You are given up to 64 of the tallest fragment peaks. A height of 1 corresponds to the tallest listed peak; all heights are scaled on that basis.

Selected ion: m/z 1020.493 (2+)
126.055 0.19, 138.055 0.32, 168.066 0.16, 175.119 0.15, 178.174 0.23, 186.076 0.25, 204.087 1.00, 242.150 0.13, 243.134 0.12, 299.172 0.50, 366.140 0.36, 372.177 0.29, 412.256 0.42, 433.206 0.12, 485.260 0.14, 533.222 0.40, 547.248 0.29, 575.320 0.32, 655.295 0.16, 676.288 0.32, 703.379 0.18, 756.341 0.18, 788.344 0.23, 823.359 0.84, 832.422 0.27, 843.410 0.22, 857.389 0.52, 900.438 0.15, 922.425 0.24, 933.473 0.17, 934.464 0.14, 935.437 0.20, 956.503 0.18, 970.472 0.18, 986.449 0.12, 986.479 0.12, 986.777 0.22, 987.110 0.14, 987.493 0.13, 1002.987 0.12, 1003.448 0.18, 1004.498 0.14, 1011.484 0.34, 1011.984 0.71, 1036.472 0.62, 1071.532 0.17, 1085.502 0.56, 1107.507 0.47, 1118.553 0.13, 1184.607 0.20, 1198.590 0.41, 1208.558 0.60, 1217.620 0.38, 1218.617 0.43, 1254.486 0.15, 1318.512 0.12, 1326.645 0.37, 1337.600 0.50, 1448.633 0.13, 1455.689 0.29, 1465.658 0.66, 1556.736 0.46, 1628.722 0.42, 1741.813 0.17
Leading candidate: AVQLYQQ(+0.98)TANVFENEER
Assignment confidence: almost certain, 99%
Calculated monoisotopic mass: 2038.9596 Da
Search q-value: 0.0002
Order taken from the database: A1-V2
What each peak is: 175.119 y1 | 242.150 int QL | 299.172 b3 | 412.256 b4 | 433.206 y3 | 547.248 y4 | 575.320 b5 | 676.288 y5 | 703.379 b6 | 823.359 y6 | 832.422 b7 | 922.425 y7 | 933.473 b8 | 935.437 y15^2 | 1004.498 b9 | 1011.484 precursor-18^2 | 1011.984 precursor-17^2 | 1036.472 y8 | 1107.507 y9 | 1118.553 b10 | 1208.558 y10 | 1217.620 b11 | 1218.617 b11 M+1 | 1337.600 y11 | 1448.633 y12-17 | 1465.658 y12 | 1628.722 y13 | 1741.813 y14

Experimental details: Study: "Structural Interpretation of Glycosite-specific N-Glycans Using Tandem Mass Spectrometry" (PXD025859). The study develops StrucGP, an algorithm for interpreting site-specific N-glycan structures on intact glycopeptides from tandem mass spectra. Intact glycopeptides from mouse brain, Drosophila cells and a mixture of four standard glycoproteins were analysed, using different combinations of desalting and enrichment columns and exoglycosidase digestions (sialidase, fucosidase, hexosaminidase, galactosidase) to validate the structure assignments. Sample details: organism: Mus musculus; material: brain; treatment: sialidase. Proteolysis was carried out with trypsin. Fragmentation by HCD; spectra measured on Orbitrap Fusion Lumos.